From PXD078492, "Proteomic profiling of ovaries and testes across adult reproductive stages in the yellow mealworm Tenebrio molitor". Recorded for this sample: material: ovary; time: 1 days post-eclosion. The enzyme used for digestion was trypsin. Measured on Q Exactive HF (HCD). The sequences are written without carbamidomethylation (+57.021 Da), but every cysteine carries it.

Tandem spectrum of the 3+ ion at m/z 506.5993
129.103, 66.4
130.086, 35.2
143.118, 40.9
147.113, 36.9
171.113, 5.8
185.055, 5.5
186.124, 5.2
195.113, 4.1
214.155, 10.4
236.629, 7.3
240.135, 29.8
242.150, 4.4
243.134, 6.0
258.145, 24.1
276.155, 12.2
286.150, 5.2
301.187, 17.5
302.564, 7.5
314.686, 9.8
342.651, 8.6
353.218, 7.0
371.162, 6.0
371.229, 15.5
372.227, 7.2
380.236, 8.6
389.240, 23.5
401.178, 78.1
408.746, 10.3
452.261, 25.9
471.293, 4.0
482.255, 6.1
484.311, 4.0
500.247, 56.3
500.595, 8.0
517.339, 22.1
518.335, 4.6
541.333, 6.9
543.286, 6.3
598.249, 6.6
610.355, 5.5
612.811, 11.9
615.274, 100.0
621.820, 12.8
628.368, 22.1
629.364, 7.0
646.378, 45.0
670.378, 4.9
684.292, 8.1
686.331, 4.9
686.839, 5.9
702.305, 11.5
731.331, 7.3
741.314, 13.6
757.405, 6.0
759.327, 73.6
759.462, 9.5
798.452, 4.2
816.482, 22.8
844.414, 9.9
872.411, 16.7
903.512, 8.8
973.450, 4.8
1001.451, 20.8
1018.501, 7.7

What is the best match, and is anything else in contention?
REDVDSGLEKLEK
Assignment confidence: 99%

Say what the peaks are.
y1	147.113
y2	276.155
y3	389.240
y4	517.339
y5	646.378
y6	759.462
y6²⁺	380.236
y7	816.482
y7²⁺	408.746
y8	903.512
y8²⁺	452.261
b2	286.150
b3	401.178
b4	500.247
b5	615.274
b6	702.305
b7	759.327
b8	872.411
b9	1001.451
b11²⁺	621.820
y1-H2O	129.103
y1-NH3	130.086
y2-H2O	258.145
y3-H2O	371.229
y5-H2O	628.368
y5-H2O²⁺	314.686
b5-NH3	598.249
b6-H2O	684.292
b6-H2O²⁺	342.651
b7-H2O	741.314
b7-H2O²⁺	371.162
b11-H2O²⁺	612.811
a7	731.331
a8	844.414
precursor-H2O³⁺	500.595
internal GL-CO	143.118
internal GL	171.113
internal LE	243.134
internal LEKL	484.311

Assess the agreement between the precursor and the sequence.
The computed m/z is 506.5984; the error is therefore +1.8 ppm.

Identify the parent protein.
Uncharacterized protein (GEV33_008136, A0A8J6LB50), residues 127 to 139; number of other genes with the same peptide: 2.

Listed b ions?
b2, b3, b4, b5, b6, b7, b8, b9 and b11.

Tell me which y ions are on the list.
y1, y2, y3, y4, y5, y6, y7 and y8.